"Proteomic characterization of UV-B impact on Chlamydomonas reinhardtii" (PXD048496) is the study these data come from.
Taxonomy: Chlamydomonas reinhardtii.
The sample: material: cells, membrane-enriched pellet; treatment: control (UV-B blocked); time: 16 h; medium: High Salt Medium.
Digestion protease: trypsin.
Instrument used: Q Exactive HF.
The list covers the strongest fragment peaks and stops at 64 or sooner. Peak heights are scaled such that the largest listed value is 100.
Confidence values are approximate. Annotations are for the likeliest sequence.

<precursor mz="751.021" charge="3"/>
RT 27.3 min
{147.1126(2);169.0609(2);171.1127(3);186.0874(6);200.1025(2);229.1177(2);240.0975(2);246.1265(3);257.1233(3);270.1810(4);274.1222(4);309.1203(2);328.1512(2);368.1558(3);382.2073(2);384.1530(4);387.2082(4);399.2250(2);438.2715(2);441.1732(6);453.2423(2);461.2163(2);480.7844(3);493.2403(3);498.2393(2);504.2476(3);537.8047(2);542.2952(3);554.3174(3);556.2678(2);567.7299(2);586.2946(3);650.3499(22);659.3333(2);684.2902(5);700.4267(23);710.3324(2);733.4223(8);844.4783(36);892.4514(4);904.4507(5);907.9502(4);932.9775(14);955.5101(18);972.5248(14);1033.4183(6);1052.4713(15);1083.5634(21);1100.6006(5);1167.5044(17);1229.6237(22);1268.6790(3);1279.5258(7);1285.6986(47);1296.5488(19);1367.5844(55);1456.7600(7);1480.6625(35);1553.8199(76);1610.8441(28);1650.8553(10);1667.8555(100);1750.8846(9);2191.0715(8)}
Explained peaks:
mz,ion
147.1126,y1 +K
438.2715,y3 +YK
650.3499,y5 +PD
892.4514,y7 +NQ
1052.4713,y8 +C[Carbamidomethyl]
1167.5044,y9 +D
1296.5488,y10 +E
1367.5844,y11 +A
684.2902,y11^2+
1480.6625,y12 +L
186.0874,b2 +GQ
257.1233,b3 +A
955.5101,b9
1279.5258,y10-NH3
169.0609,b2-NH3
240.0975,b3-NH3
368.1558,b4-NH3
387.2082,LC[Carbamidomethyl]I internal
504.2476,PDYK internal
First choice: GQAQLC[Carbamidomethyl]ILAEDC[Carbamidomethyl]NQPDYKK (firm)
Mods: carbamidomethylation on C6 and carbamidomethylation on C12
Chemical formula: C94H151N27O33S2
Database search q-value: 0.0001
Source protein: 40S ribosomal protein S12 (CHLRE_04g214503v5, A8J9T0)
Residues: 54-72
Species: Chlamydomonas reinhardtii
Observed mass: 2250.041 Da
Order not fixed by the main ion series: G1-Q2, Q4-I7, N13-Q14, P15-D16, Y17-K18
Probable second peptide in the scan: GLVEQQGSPTEIIK (2+), giving b2 171.1127, b3 270.1810, b4 399.2250, y6 700.4267, y8 844.4783